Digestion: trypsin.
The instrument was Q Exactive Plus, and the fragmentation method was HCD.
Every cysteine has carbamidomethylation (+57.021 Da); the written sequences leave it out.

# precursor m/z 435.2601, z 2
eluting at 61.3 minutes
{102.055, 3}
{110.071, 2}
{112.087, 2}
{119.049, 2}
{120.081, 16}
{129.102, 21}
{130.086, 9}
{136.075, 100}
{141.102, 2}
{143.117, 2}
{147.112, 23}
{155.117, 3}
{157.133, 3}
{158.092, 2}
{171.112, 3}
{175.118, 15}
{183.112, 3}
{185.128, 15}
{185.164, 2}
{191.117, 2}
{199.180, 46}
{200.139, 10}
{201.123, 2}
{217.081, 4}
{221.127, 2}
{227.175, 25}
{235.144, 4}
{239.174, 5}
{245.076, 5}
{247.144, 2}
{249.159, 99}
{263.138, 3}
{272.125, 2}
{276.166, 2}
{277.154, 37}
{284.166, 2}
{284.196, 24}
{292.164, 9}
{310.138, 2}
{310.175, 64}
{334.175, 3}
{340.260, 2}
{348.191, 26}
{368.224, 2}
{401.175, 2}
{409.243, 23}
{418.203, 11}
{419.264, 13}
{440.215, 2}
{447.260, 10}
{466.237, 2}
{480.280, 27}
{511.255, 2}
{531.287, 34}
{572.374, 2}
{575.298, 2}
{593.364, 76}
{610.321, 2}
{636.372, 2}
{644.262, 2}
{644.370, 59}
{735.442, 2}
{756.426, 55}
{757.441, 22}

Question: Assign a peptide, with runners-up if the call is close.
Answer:
#1 IYLAVYK (near certain)

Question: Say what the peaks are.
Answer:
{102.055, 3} ?
{110.071, 2} ?
{112.087, 2} ?
{119.049, 2} ?
{120.081, 16} ?
{129.102, 21} y1-H2O
{130.086, 9} y1-NH3
{136.075, 100} Imm-Y
{141.102, 2} ?
{143.117, 2} int AV-CO
{147.112, 23} y1
{155.117, 3} ?
{157.133, 3} int LA-CO
{158.092, 2} ?
{171.112, 3} int AV
{175.118, 15} ?
{183.112, 3} ?
{185.128, 15} int LA
{185.164, 2} ?
{191.117, 2} ?
{199.180, 46} ?
{200.139, 10} ?
{201.123, 2} ?
{217.081, 4} ?
{221.127, 2} ?
{227.175, 25} ?
{235.144, 4} int VY-CO
{239.174, 5} ?
{245.076, 5} ?
{247.144, 2} ?
{249.159, 99} a2
{263.138, 3} int VY
{272.125, 2} ?
{276.166, 2} ?
{277.154, 37} b2
{284.166, 2} ?
{284.196, 24} int LAV
{292.164, 9} y2-H2O
{310.138, 2} ?
{310.175, 64} y2
{334.175, 3} int AVY
{340.260, 2} ?
{348.191, 26} int YLA
{368.224, 2} ?
{401.175, 2} ?
{409.243, 23} y3
{418.203, 11} ?
{419.264, 13} ?
{440.215, 2} ?
{447.260, 10} int YLAV
{466.237, 2} ?
{480.280, 27} y4
{511.255, 2} ?
{531.287, 34} ?
{572.374, 2} ?
{575.298, 2} ?
{593.364, 76} y5
{610.321, 2} ?
{636.372, 2} ?
{644.262, 2} ?
{644.370, 59} ?
{735.442, 2} ?
{756.426, 55} y6
{757.441, 22} ?
Likely co-fragmented peptide: LLILQDR/2 at m/z 435.77, with y1 175.118, b2 227.175, b3 340.260, y3 418.203, y4 531.287, y5 644.370